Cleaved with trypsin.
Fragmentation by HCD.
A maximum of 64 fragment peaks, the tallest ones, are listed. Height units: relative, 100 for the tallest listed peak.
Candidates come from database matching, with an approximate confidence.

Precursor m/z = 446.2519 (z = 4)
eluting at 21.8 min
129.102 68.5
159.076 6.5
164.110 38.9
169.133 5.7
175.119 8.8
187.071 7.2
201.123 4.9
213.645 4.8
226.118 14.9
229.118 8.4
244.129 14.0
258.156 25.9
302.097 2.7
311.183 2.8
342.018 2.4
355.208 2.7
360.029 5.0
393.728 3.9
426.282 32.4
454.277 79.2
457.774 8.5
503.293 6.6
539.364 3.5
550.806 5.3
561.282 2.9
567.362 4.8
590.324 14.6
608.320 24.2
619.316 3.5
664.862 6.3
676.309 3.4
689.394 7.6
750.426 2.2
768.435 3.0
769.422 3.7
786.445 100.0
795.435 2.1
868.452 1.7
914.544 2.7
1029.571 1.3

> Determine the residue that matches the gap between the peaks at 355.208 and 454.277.
The difference is 99.069, which corresponds to valine (V), residue mass 99.068.

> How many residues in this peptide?
A total of 16 residues.

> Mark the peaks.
[(159.076, "DA-CO internal"), (175.119, "y1"), (187.071, "DA internal"), (201.123, "ID-CO internal"), (229.118, "ID internal"), (244.129, "DK internal"), (258.156, "b2"), (302.097, "DAD internal"), (355.208, "b3"), (393.728, "y7²⁺"), (426.282, "a4"), (454.277, "b4"), (457.774, "y8²⁺"), (503.293, "y4"), (539.364, "a5"), (550.806, "y10²⁺"), (567.362, "b5"), (590.324, "y5"), (608.320, "y11²⁺"), (664.862, "y12²⁺"), (689.394, "y6"), (768.435, "y7-H2O"), (769.422, "y7-NH3"), (786.445, "y7"), (795.435, "b15-H2O²⁺"), (868.452, "b8"), (914.544, "y8"), (1029.571, "y9")]

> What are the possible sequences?
RTPVIDADKPVSSQLR (0.99)

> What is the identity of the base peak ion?
The ion observed at m/z 786.445 is y7. It represents the last 7 residues (PVSSQLR), charge 1+.

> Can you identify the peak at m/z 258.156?
m/z 258.156 represents b2, namely the first 2 residues (RT), charge 1+.

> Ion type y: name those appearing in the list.
y1, y4, y5, y6, y7, y8, y9, y10, y11 and y12.